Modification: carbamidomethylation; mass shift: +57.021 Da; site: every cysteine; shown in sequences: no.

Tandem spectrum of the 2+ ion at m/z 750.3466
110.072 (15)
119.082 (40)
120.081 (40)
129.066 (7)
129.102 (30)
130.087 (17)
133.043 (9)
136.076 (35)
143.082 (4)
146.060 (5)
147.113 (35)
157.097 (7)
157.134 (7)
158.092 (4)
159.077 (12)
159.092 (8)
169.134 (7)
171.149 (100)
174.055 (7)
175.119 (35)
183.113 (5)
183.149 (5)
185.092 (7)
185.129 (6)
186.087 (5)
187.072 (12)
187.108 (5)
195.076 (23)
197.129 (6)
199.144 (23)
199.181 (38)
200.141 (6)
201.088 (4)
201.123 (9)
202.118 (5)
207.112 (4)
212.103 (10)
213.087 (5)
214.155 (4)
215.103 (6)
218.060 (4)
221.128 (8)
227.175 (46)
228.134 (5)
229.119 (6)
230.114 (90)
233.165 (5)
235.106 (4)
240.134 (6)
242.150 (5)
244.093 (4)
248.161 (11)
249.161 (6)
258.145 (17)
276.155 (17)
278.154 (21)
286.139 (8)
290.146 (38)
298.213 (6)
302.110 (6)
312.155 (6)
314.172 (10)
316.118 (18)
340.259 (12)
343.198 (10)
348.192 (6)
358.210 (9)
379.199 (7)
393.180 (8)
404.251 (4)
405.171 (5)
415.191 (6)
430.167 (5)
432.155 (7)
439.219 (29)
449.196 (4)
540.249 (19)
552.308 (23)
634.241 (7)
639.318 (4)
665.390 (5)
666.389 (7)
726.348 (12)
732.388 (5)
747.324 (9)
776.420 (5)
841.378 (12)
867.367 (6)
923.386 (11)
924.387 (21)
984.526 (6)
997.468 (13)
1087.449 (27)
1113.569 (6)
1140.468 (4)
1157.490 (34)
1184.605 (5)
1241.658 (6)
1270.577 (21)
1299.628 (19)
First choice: TQICGVN(deam)SVFDMK
Chance of being right: 99%
Modified residues: deamidation on N7
Chemical formula: C63H102N16O22S2
Matched intensity: 30%
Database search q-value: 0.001
Precursor neutral mass: 1498.679 Da
Order not fixed by the main ion series: T1-Q2, G5-V6
Annotation:
y1 147.113
y2 278.154
y3 393.180
y4 540.249
y5 639.318
y6 726.348
y7 841.378
y9 997.468
y10 1157.490
y11 1270.577
b2 230.114
b3 343.198
y1-H2O 129.102
y1-NH3 130.087
y10-NH3 1140.468
b2-H2O 212.103
b2-NH3 213.087
a2 202.118
int CGVN(deam) 432.155
imm(F) 120.081
imm(C(cam)) 133.043

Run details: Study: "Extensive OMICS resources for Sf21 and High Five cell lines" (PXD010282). The study covers Spodoptera frugiperda and Trichoplusia ni. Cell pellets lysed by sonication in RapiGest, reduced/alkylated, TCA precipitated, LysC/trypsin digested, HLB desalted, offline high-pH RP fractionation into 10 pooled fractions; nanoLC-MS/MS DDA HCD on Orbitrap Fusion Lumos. Sample conditions: strain: Sf21; material: cells; extract: tryptic peptides, high pH reversed-phase prefractionated; method: MaxQuant Andromeda peak list, HCD FTMS. Proteolysis: trypsin. The software merged each recognised isotope cluster into one peak at charge 1.